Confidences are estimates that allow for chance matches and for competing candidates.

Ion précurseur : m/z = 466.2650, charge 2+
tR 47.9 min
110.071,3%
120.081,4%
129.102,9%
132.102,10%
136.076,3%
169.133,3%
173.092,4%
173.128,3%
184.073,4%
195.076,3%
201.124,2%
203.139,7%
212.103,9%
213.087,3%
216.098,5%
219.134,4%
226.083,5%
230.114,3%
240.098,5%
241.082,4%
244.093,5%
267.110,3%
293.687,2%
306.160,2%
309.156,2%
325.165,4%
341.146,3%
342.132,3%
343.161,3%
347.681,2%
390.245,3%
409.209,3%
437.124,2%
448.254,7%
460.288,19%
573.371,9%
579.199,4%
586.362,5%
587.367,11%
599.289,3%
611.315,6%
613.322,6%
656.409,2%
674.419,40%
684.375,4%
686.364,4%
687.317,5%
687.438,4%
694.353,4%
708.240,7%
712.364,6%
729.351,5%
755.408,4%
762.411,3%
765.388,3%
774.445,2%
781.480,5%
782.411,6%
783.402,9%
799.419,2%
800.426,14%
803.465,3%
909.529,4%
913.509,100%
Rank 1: QETIRTAL
ID confidence: very high
Modifications: none
Molecular formula: C39H70N12O14
Precursor mass error: +2.1 ppm
Explained intensity: 35%
Bonds covered: 6 of 7
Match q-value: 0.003
Taxon: Homo sapiens
Observed mass: 930.515 Da
Ion assignments:
132.10	y1
203.14	y2
460.29	y4
573.37	y5
674.42	y6
803.47	y7
800.43	b7
656.41	y6-H2O
240.10	b2-H2O
241.08	b2-NH3
341.15	b3-H2O
342.13	b3-NH3
611.32	b5-NH3
306.16	b5-NH3 2+
712.36	b6-NH3
782.41	b7-H2O
783.40	b7-NH3
230.11	a2

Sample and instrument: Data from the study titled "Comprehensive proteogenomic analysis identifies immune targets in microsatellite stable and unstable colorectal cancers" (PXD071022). The origin of the sample is Homo sapiens. Enzyme field: none; sample not digested. MS/MS acquired on Orbitrap Ascend.